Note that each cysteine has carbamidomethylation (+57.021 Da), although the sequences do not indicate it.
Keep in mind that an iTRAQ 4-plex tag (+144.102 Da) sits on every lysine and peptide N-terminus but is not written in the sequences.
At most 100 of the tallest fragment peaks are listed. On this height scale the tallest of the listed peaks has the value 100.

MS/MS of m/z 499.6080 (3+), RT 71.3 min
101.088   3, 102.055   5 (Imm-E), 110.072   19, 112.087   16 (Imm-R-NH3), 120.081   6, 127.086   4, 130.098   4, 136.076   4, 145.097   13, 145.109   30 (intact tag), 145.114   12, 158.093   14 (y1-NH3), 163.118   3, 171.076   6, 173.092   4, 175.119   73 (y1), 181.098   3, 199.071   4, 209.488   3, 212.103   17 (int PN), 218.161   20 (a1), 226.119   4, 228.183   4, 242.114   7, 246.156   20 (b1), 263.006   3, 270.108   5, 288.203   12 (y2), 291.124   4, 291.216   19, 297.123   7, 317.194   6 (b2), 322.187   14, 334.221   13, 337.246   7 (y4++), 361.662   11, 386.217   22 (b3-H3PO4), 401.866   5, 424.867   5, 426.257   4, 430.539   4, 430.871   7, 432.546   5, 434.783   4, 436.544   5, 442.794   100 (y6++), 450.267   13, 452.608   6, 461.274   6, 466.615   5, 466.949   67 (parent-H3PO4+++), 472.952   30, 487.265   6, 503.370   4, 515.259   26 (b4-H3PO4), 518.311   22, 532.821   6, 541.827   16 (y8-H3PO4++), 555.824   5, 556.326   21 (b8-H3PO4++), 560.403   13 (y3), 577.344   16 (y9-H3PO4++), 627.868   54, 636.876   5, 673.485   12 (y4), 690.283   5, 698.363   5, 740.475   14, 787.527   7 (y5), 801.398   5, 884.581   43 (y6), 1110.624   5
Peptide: TAS[Phospho]EPNLKLR
Estimated probability: 0.99
Runners-up: nothing close
PTMs: phosphorylation on S3
Formula: C56[13C]6H110N17[15N]2O21P
Matched intensity: 58%
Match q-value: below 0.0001
Organism: Mus musculus
Neutral mass: 1495.802 Da

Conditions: Taxonomy: Mus musculus. Conditions of this sample: material: primary astrocytes; extract: singly phosphorylated peptides; fraction: 2. Enzymatic digestion was performed using trypsin. The instrument in this experiment was Q Exactive.